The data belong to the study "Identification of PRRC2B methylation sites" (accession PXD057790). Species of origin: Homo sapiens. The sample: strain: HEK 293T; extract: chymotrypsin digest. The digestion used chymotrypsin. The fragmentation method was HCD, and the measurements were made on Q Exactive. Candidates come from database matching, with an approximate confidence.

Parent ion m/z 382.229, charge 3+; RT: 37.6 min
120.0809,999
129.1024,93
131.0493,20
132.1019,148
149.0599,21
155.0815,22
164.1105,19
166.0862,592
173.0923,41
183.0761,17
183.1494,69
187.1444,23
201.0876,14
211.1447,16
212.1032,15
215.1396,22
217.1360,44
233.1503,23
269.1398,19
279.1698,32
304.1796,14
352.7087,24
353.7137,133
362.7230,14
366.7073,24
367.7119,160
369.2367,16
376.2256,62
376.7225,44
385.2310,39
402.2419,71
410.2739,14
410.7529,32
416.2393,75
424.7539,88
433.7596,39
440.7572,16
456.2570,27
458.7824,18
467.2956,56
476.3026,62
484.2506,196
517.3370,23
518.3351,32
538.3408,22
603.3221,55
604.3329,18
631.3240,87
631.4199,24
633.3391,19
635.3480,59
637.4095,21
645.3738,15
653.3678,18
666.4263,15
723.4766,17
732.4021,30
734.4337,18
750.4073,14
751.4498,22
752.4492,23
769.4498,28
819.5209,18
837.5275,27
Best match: EAKKVVNPLF
ID confidence: 75%
Also possible: none
Neutral mass: 1143.665 Da
Peaks accounted for: 120.0809: immonium F, 166.0862: y1, 173.0923: a2, 183.0761: b2-H2O, 183.1494: int PL-CO, 201.0876: b2, 211.1447: int PL, 212.1032: int NP, 279.1698: y2, 376.2256: y3, 376.7225: b7-NH3++, 385.2310: b7++, 424.7539: b8-H2O++, 433.7596: b8++, 538.3408: b5-H2O, 637.4095: b6-H2O, 751.4498: b7-H2O, 769.4498: b7